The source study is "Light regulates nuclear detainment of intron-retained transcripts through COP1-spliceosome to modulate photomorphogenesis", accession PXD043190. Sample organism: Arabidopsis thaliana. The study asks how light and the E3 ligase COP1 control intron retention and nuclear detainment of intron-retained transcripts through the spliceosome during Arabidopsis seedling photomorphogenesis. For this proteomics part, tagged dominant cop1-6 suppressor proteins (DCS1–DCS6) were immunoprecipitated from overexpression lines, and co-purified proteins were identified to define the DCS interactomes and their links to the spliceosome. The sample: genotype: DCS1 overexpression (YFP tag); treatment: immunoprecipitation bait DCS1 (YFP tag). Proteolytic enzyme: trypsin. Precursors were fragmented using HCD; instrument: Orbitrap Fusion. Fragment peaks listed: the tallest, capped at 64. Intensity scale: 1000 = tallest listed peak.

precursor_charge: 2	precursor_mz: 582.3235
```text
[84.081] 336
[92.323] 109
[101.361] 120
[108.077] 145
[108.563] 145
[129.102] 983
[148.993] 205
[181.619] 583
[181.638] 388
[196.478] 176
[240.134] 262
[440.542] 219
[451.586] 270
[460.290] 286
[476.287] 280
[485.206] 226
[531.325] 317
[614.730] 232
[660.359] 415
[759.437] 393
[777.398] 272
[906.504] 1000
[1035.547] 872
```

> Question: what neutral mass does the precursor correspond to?
That works out to 1162.632 Da: (m/z − 1.00728) × 2.

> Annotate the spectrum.
* 460.290 = y4
* 531.325 = y5 +A
* 759.437 = y7 +VE
* 906.504 = y8 +F
* 1035.547 = y9 +E
* 240.134 = b2-H2O
* 84.081 = K-NH3 immonium

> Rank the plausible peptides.
KEFVEAVVSR
Confidence: 99%

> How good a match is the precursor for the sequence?
Referenced to the computed m/z of 582.3246, the error is -1.9 ppm.

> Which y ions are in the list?
y4, y5, y7, y8 and y9.

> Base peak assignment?
For m/z 906.504, the assignment is y8: the last 8 residues (FVEAVVSR), charge 1+.

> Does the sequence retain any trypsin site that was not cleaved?
Yes, 1; the enzyme did not cut after K1.